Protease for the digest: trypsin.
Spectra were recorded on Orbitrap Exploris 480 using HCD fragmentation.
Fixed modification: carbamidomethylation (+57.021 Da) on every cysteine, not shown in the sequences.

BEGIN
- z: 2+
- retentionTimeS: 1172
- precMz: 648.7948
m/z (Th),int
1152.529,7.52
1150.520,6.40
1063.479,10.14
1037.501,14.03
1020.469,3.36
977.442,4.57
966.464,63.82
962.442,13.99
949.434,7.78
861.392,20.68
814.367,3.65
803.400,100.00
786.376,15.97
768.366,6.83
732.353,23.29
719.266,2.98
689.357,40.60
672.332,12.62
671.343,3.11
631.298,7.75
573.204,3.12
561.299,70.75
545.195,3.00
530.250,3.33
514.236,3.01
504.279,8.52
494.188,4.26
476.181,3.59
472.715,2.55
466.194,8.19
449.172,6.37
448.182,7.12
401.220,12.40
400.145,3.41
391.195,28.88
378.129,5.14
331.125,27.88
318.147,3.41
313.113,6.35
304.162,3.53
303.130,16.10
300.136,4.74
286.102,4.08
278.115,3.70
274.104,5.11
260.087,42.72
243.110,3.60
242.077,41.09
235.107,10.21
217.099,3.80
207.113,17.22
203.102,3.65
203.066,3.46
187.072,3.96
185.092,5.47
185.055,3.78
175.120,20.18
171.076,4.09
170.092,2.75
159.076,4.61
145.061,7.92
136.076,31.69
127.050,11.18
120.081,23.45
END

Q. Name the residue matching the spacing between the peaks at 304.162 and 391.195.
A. The gap equals 87.033 and corresponds to serine (S), which has a residue mass of 87.032.

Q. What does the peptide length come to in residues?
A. Peptide length = 12 residues.

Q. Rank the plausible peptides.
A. GSDAYNQGLSER (99%)

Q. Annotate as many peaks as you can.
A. b2-H2O 127.05, imm. Y 136.08, b2 145.06, internal-DA-CO 159.08, y1 175.12, internal-SD-H2O 185.06, internal-DA 187.07, internal-SD 203.07, internal-AY-CO 207.11, internal-AY 235.11, b3-H2O 242.08, internal-NQ 243.11, b3 260.09, internal-SDA 274.10, internal-YN 278.12, a4 303.13, y2 304.16, b4-H2O 313.11, b4 331.13, y3 391.20, a5 466.19, b5-H2O 476.18, b5 494.19, y4 504.28, y5 561.30, y6-H2O 671.34, y6-NH3 672.33, y6 689.36, b7-NH3 719.27, y7-NH3 786.38, y7 803.40, y8-NH3 949.43, y8 966.46, y9-NH3 1020.47, y9 1037.50, y10 1152.53